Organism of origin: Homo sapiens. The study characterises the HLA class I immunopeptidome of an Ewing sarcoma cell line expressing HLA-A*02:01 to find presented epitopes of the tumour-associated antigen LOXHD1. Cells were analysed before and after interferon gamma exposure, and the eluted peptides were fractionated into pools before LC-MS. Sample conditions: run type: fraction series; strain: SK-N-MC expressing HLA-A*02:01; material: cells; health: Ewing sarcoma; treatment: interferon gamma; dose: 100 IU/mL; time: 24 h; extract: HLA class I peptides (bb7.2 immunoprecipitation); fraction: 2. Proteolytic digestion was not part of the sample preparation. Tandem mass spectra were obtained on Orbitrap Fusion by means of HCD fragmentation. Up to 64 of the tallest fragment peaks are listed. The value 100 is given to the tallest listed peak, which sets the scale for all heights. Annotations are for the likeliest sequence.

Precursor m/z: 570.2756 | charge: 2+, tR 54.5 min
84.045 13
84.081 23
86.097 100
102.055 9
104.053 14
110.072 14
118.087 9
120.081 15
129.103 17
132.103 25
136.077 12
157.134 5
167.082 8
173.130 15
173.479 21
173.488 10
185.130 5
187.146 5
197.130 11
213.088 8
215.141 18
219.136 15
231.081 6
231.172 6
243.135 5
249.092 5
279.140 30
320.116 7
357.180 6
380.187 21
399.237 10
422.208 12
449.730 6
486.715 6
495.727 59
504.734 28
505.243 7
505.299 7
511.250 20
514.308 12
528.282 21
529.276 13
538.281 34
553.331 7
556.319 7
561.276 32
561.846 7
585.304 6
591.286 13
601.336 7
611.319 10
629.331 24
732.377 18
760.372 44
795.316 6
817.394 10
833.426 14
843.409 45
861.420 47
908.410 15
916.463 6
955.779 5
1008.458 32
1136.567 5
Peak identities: 84.045 is imm E-H2O; 86.097 is imm L/I; 102.055 is imm E; 104.053 is imm M; 132.103 is y_1; 215.141 is y_2-CH4SO; 231.081 is int. TM[Oxidation]-H2O; 243.135 is int. LE; 249.092 is int. TM[Oxidation]; 279.140 is y_2; 380.187 is y_3; 399.237 is b_3; 422.208 is b_7-H2O(2+); 495.727 is b_8-H2O(2+); 504.734 is b_8(2+); 511.250 is b_4-NH3; 528.282 is b_4; 538.281 is parent-CH4SO(2+); 561.276 is parent-H2O(2+); 601.336 is a_5; 611.319 is b_5-H2O; 629.331 is b_5; 732.377 is a_6; 760.372 is b_6; 833.426 is a_7; 843.409 is b_7-H2O; 861.420 is b_7; 1008.458 is b_8
Hits:
* RLEETMTM[Oxidation]L: secure
Modifications: oxidation on M8
Formula: C46H82N12O17S2
Calculated monoisotopic mass: 1138.5362 Da
Error: +0.4 ppm
Explained intensity: 67%
Backbone bonds with an ion: 6 of 8
Taxon: Homo sapiens
Stretches of unproven order: R1-E3